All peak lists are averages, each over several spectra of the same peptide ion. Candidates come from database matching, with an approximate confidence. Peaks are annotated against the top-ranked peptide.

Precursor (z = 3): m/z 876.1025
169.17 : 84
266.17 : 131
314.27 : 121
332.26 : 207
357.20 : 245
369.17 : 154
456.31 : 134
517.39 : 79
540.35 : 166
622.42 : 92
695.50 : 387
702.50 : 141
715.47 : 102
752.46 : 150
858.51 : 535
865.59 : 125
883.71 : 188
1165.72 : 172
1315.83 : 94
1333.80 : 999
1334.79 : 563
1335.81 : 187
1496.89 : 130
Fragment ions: a3 or y3-H2O 314.27, y3 332.26, b4 456.31, y6 695.50, b6 715.47, y10 1165.72, y12-H2O 1315.83, y12 1333.80, y12 isotope 1334.79, y13 1496.89
Candidate: VIENMQEQASYPADQQVLIHQGK - 0.90
Monoisotopic mass: 2625.2857 Da
Matched intensity: 56%
Bond coverage: 7 of 22
Residues whose order the peaks leave open: V1-N4, M5-Q6, E7-S10, P12-A13, D14-V17, L18-H20, Q21-K23

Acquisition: The origin of the sample is Zea mays. Fragment ions were generated by HCD. Fragment m/z values are accurate only to about 0.5.